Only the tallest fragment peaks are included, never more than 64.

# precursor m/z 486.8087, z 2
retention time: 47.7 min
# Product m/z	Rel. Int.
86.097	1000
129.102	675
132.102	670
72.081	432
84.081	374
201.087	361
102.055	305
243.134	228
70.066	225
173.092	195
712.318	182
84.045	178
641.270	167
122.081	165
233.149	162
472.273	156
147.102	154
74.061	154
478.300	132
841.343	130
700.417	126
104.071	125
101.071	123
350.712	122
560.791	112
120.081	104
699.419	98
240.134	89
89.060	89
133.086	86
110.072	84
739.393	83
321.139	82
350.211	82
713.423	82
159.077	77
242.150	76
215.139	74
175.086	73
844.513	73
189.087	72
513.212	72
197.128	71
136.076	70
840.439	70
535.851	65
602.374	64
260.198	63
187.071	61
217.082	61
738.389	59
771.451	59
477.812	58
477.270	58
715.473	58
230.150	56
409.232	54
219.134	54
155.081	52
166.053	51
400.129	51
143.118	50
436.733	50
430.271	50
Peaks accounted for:
132.102	y1 +L
260.198	y2 +K
715.473	y6
844.513	y7 +E
713.423	b6
472.273	y4-NH3
240.134	b2-H2O
230.150	a2
477.812	p-H2O++
478.300	p-NH3++
74.061	imm T
84.045	imm E-H2O
84.081	imm K-NH3
86.097	imm L/I
101.071	imm Q
102.055	imm E
Match: KELLQTKL
Assignment confidence: high, 99%
Mods: none
Formula: C44H81N11O13
Theoretical neutral mass: 971.6015 Da
Share of listed intensity explained: 38%
Bond coverage: 4 of 7
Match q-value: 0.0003
From protein: Fatty acid CoA ligase Acsl3 (ACSL3, O95573)
Precursor neutral mass: 971.603 Da
Residues whose order the peaks leave open: L3-T6

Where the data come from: Source species: Homo sapiens. Experimental condition: strain: HMy2.C1R transfected with HLA-B*40:02; material: B lymphoblastoid cells; extract: HLA class I-bound peptides (W6/32 immunoaffinity, acid elution). Measurement was carried out with no protease digestion. Instrument: Q Exactive; fragmentation: HCD.